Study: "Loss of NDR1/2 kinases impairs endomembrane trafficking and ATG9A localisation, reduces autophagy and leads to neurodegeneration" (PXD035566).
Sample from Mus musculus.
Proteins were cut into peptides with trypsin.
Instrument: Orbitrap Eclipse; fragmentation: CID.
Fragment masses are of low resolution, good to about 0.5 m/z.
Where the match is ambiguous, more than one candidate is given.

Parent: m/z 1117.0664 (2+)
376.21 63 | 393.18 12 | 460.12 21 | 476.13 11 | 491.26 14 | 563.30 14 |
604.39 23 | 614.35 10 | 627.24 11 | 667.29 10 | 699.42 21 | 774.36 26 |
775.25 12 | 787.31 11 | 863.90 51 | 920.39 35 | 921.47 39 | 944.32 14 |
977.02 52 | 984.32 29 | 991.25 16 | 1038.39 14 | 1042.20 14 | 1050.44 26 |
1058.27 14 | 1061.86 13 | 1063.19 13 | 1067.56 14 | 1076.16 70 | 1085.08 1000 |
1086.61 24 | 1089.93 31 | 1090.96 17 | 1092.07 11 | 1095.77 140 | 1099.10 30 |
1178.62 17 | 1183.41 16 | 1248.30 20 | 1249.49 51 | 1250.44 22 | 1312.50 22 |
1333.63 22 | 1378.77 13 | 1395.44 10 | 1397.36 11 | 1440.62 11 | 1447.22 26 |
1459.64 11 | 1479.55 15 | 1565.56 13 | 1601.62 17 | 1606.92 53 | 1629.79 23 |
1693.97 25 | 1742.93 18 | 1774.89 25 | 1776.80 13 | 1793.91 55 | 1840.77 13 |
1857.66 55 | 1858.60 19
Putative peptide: (+229.16)-YM(+15.99)SPMEAQEFGILDK(+229.16)
Confidence in the match: almost certain
Close rivals: none close
Formula: C94[13C]8H159N19[15N]2O30S2
Mass error: -1.3 ppm
Intensity explained: 20%
Cleavages seen: 8 of 14
Organism: Mus musculus
Precursor neutral mass: 2232.118 Da
Stretches of unproven order: Y1-M2, P4-E6, A7-Q8, G11-I12, L13-D14
Identified fragments: y1 (376.21); b14 (1857.66); y12 (1606.92); y9 (1249.49); y6 (921.47); b6 (984.32); y5 (774.36); y7 (1050.44); y13 (1693.97); y3 (604.39); b12 (1629.79); y9 M+1 (1250.44); b9 (1312.50); y4-H2O (699.42); b14 M+1 (1858.60); y5 M+1 (775.25)